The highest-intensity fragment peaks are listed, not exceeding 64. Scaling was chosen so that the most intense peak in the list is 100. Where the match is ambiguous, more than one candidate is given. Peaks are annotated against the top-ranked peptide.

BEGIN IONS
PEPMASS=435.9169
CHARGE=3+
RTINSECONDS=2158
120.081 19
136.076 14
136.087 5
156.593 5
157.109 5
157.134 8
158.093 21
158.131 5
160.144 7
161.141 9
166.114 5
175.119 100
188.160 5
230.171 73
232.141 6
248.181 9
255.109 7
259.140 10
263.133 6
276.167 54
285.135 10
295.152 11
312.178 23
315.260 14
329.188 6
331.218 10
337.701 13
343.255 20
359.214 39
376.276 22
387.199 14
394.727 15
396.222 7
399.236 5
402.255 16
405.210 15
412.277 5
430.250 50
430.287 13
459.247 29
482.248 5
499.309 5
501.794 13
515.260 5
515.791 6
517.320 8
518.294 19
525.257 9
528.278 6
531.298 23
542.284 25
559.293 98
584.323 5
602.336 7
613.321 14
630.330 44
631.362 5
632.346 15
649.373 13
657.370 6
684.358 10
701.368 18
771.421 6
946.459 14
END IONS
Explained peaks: 175.119 (y1 +R) | 276.167 (y2 +T) | 405.210 (y3 +E) | 518.294 (y4 +L) | 337.701 (y5²⁺ +R) | 482.248 (y8²⁺ +SSD) | 343.255 (b1 +(+229.16)-L) | 430.287 (b2 +S) | 517.320 (b3 +S) | 632.346 (b4 +D) | 394.727 (b5²⁺ +R) | 515.791 (b7²⁺ +LE) | 157.109 (y1-H2O) | 158.093 (y1-NH3) | 259.140 (y2-NH3) | 387.199 (y3-H2O) | 657.370 (y5-NH3) | 329.188 (y5-NH3²⁺) | 946.459 (y8-NH3) | 412.277 (b2-H2O) | 499.309 (b3-H2O) | 771.421 (b5-NH3) | 315.260 (a1) | 399.236 (internal RLE) | 230.171 (cleaved tag)
Ranked matches:
1. (+229.16)-LSSDRLETR 99%
Formula: C51[13C]4H97N16[15N]O19; Intensity explained: 43%; Cleavages seen: 8 of 8; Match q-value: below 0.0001; Protein match: Unconventional myosin-XVIIIa (Myo18a, Q9JMH9); Residues: 1278-1286; Protein's organism: Mus musculus; Measured neutral mass: 1304.729 Da; Order taken from the database: none
Probably mixed in: (+229.16)-EAEAAM(+15.99)FHR, charge 3, m/z 436.22; its peaks: 312.178 (y2) | 430.250 (b2) | 459.247 (y3) | 559.293 (b3) | 630.330 (b4) | 701.368 (b5)

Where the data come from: Source organism: Mus musculus. Sample conditions: material: spinal cord, Triton X-100 insoluble fraction; extract: 0.5% Triton X-100 insoluble fraction. Enzymatic digestion was performed using trypsin. Acquired on Orbitrap Fusion Lumos.